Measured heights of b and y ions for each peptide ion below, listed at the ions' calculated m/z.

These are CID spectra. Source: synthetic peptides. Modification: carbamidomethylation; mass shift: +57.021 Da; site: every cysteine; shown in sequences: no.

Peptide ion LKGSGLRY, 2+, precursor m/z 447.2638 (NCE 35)
182.0812 (0.03) [y1]
242.1863 (0.17) [b2]
299.2078 (0.01) [b3]
338.1823 (0.02) [y2]
356.7269 (0.06) [b7^2]
386.2398 (0.02) [b4]
390.7218 (0.27) [y7^2]
508.2878 (0.03) [y4]
556.3453 (0.03) [b6]
595.3198 (0.06) [y5]
652.3413 (1.00) [y6]
712.4464 (0.02) [b7]

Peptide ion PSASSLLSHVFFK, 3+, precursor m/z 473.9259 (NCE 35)
147.1128 (0.02) [y1]
185.0921 (0.05) [b2]
256.1292 (0.01) [b3]
294.1812 (0.05) [y2]
339.1921 (0.11) [y5^2]
343.1612 (0.02) [b4]
382.7081 (0.16) [y6^2]
430.1932 (0.03) [b5]
439.2502 (0.09) [y7^2]
441.2496 (0.22) [y3]
490.2640 (0.09) [b10^2]
495.7922 (0.03) [y8^2]
539.3082 (0.07) [y9^2]
540.3181 (0.13) [y4]
543.2773 (0.12) [b6]
563.7982 (0.07) [b11^2]
582.8242 (0.20) [y10^2]
618.3428 (0.71) [y11^2]
637.3324 (0.04) [b12^2]
656.3614 (0.02) [b7]
661.8588 (1.00) [y12^2]
677.3770 (0.11) [y5]
743.3934 (0.01) [b8]
764.4090 (0.26) [y6]
877.4930 (0.09) [y7]
979.5208 (0.01) [b10]

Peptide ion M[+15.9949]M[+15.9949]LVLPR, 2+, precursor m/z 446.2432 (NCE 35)
175.1190 (0.04) [y1]
272.1717 (0.62) [y2]
295.0781 (0.45) [b2]
299.2078 (0.04) [y5^2]
372.7255 (0.06) [y6^2]
385.2558 (0.85) [y3]
408.1621 (0.31) [b3]
484.3242 (1.00) [y4]
507.2306 (0.45) [b4]
597.4083 (0.89) [y5]
620.3146 (0.23) [b5]
717.3674 (0.02) [b6]
744.4437 (0.06) [y6]

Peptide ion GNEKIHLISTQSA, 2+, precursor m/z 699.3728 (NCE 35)
301.1143 (0.02) [b3]
305.1456 (0.06) [y3]
396.7218 (0.03) [b7^2]
406.1932 (0.04) [y4]
429.2092 (0.03) [b4]
453.2638 (0.03) [b8^2]
485.2718 (0.01) [y9^2]
493.2253 (0.21) [y5]
496.7798 (0.02) [b9^2]
542.2933 (0.09) [b5]
547.3036 (0.03) [b10^2]
549.3193 (0.03) [y10^2]
606.3093 (0.15) [y6]
611.3329 (0.29) [b11^2]
613.8406 (0.02) [y11^2]
654.8489 (0.31) [b12^2]
670.8621 (0.04) [y12^2]
679.3522 (0.18) [b6]
719.3934 (0.08) [y7]
792.4363 (0.29) [b7]
856.4523 (0.13) [y8]
905.5203 (1.00) [b8]
969.5364 (0.06) [y9]
992.5524 (0.13) [b9]
1093.6000 (0.08) [b10]
1097.6313 (0.03) [y10]
1221.6586 (0.01) [b11]

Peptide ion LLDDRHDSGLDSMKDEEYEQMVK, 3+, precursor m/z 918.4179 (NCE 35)
342.2024 (0.02) [b3]
375.6983 (0.02) [b6^2]
377.2217 (0.08) [y3]
399.1967 (0.01) [y6^2]
433.2118 (0.03) [b7^2]
457.2293 (0.05) [b4]
463.7180 (0.03) [y7^2]
476.7278 (0.02) [b8^2]
505.2803 (0.25) [y4]
528.2393 (0.02) [y8^2]
561.7805 (0.13) [b10^2]
585.7528 (0.02) [y9^2]
613.3304 (0.12) [b5]
619.2940 (0.48) [b11^2]
634.3229 (0.10) [y5]
649.8003 (0.22) [y10^2]
662.8101 (0.39) [b12^2]
715.3206 (0.11) [y11^2]
728.3303 (0.27) [b13^2]
750.3893 (0.11) [b6]
758.8365 (0.60) [y12^2]
792.3777 (0.46) [b14^2]
797.3862 (0.33) [y6]
816.3500 (0.15) [y13^2]
849.8912 (0.40) [b15^2]
865.4163 (0.81) [b7]
872.8920 (0.08) [y14^2]
901.4028 (0.28) [y15^2]
926.4288 (0.17) [y7]
944.9188 (0.76) [y16^2]
952.4483 (0.07) [b8]
978.9338 (0.42) [b17^2]
1002.4323 (0.10) [y17^2]
1009.4697 (0.08) [b9]
1055.4714 (0.40) [y8]
1060.4655 (0.26) [b18^2]
1070.9617 (0.13) [y18^2]
1122.5538 (0.18) [b10]
1124.9868 (0.67) [b19^2]
1149.0123 (0.19) [y19^2]
1170.4983 (1.00) [y9]
1189.0161 (0.69) [b20^2]
1206.5258 (0.04) [y20^2]
1237.5808 (0.78) [b11]
1254.5363 (0.66) [b21^2]
1264.0392 (0.12) [y21^2]
1298.5933 (0.37) [y10]
1304.0706 (0.52) [b22^2]
1320.5813 (0.01) [y22^2]
1324.6128 (0.08) [b12]
1429.6338 (0.06) [y11]
1455.6533 (0.17) [b13]
1516.6658 (0.10) [y12]
1583.7483 (0.01) [b14]
1631.6927 (0.02) [y13]
1698.7751 (0.01) [b15]

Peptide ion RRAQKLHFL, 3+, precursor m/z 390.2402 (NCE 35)
279.1703 (0.30) [y2]
384.2466 (0.52) [b3]
445.7752 (1.00) [b7^2]
519.3094 (0.18) [b8^2]
529.3133 (0.27) [y4]